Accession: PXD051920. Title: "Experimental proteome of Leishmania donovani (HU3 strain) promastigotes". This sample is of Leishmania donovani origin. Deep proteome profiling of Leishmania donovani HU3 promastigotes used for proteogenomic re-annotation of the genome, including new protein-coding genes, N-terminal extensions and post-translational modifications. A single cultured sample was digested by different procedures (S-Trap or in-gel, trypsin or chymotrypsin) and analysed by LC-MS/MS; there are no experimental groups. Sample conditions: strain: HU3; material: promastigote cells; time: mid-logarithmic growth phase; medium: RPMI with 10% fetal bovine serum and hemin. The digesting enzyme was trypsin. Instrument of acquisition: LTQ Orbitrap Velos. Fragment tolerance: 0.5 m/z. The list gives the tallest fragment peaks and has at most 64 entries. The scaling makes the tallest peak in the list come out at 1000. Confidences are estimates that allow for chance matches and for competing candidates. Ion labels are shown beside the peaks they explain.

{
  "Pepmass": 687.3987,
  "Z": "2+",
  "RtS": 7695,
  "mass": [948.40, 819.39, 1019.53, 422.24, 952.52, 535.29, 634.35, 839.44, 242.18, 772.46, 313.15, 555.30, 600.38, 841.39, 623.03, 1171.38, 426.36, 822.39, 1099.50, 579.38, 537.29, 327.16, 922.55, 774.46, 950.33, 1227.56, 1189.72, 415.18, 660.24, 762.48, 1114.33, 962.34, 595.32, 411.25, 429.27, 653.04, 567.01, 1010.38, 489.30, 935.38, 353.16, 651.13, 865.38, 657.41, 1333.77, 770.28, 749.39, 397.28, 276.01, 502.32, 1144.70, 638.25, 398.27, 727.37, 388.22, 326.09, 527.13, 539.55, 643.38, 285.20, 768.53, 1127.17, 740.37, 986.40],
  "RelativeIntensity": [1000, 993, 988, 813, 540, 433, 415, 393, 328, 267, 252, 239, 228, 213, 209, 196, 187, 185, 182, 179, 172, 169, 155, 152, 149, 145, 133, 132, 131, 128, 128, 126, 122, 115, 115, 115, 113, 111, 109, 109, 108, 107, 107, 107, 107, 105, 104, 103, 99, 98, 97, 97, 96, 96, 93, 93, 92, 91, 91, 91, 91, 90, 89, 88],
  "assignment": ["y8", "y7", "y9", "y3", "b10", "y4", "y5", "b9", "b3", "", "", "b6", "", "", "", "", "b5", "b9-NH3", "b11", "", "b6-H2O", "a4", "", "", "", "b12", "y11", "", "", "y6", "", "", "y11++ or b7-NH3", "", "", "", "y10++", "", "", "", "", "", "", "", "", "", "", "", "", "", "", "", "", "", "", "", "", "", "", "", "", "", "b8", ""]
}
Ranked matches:
1. IAGLAEGQVIFQK 99%
Modified residues: none; Theoretical neutral mass: 1372.7715 Da; Precursor error: +8.3 ppm; Intensity explained: 59%; Bond coverage: 11 of 12; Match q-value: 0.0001; Neutral mass: 1372.783 Da